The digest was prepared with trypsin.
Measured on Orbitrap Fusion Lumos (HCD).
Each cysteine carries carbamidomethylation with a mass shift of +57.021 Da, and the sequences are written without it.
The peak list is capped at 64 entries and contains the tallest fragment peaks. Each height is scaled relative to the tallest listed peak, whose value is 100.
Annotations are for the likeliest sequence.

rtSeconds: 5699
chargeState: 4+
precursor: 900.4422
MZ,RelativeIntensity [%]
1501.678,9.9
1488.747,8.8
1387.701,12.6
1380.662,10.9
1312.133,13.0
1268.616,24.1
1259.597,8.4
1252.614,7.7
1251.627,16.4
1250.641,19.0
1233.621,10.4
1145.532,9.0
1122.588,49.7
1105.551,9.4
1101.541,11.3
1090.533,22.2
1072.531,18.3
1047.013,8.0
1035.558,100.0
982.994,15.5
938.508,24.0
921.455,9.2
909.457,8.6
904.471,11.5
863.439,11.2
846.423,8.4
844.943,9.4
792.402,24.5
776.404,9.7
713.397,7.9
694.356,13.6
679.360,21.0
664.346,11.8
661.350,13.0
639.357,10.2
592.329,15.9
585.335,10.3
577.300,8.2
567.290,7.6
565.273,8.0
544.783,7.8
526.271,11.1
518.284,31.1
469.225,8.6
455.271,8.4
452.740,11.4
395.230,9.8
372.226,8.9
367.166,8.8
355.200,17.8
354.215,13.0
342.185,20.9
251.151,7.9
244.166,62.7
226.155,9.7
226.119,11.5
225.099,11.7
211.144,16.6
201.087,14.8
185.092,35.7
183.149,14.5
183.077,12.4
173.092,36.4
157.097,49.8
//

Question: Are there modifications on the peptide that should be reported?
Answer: Yes - deamidation on Q17.

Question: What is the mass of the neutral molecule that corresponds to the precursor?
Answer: Using (m/z − 1.00728) × 4, the mass is 3597.740 Da.

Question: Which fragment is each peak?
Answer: y9 = 1035.558 | y2 = 244.166 | internal-PS-CO = 157.097 | y10 = 1122.588 | a2 = 173.092 | internal-PS = 185.092 | y9^2+ = 518.284 | y22^2+ = 1268.616 | y8 = 938.508 | y19^2+ = 1090.533 | internal-PLMIHS = 679.360 | internal-PLM = 342.185 | y11 = 1250.641 | y3-NH3 = 355.200 | internal-PL = 211.144 | internal-PLMIH = 592.329 | y17^2+ = 982.994 | b2 = 201.087 | internal-PL-CO = 183.149 | y12^2+ = 694.356 | y3-H2O = 354.215 | y23^2+ = 1312.133 | y12 = 1387.701 | b2-H2O = 183.077 | internal-PPQQNV = 664.346 | internal-HS = 225.099 | internal-PQ = 226.119 | internal-PSPLM = 526.271 | y24^2+ = 1380.662 | y11-NH3 = 1233.621 | y5 = 585.335 | internal-PSPLMI = 639.357 | internal-PSPL = 395.230 | y2-H2O = 226.155 | y15^2+ = 844.943 | y10-NH3 = 1105.551 | y3 = 372.226 | b4-H2O = 367.166 | y13 = 1488.747 | internal-MIHS = 469.225 | y16^2+ = 909.457 | y22-H2O^2+ = 1259.597 | internal-PLMI = 455.271 | b6-H2O = 577.300 | y18^2+ = 1047.013 | internal-PPQQN = 565.273 | internal-IH = 251.151 | y6 = 713.397 | internal-PQQNV = 567.290

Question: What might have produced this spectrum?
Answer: EAPSPLMIHSPQMSQFQ[+0.9840]SLTHQSPPQQNVQPK
Probability: 95%

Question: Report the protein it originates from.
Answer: Bromodomain-containing protein 4 (BRD4, O60885), residues 1061 to 1092.

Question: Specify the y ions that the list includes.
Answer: y2, y3, y5, y6, y8, y9, y10, y11, y12, y13, y15, y16, y17, y18, y19, y22, y23 and y24.

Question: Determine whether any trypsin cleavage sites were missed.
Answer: Count: 0.

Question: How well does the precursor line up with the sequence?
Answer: Theoretical m/z 900.4409; mass error +1.5 ppm.